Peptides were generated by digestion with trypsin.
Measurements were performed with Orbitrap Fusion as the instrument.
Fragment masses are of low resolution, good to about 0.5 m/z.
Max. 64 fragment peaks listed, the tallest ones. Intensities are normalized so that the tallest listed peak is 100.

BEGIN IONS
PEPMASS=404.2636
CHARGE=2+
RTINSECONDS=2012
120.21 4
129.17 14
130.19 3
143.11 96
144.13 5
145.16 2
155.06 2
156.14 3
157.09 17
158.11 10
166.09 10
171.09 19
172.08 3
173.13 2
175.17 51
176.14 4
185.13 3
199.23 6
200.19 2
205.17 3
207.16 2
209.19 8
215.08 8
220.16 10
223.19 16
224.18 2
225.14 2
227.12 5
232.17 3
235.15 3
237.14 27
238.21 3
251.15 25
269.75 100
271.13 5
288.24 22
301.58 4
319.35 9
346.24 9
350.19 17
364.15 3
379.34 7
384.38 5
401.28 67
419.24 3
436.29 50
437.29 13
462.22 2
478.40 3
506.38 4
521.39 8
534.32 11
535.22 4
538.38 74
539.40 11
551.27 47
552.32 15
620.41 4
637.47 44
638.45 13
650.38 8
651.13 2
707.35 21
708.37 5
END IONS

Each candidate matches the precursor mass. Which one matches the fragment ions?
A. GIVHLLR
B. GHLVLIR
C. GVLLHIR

A, i.e. GIVHLLR. For the b and y ions, the match counts are 8 for A, 4 for B and 6 for C.

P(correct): 99%
Fragment annotation:
175.17,y1
288.24,y2
401.28,y3
538.38,y4
269.75,y4++
637.47,y5
319.35,y5++
171.09,b2
157.09,y1-H2O
271.13,y2-NH3
384.38,y3-NH3
521.39,y4-NH3
620.41,y5-NH3
143.11,a2
539.40,y4 M+1
638.45,y5 M+1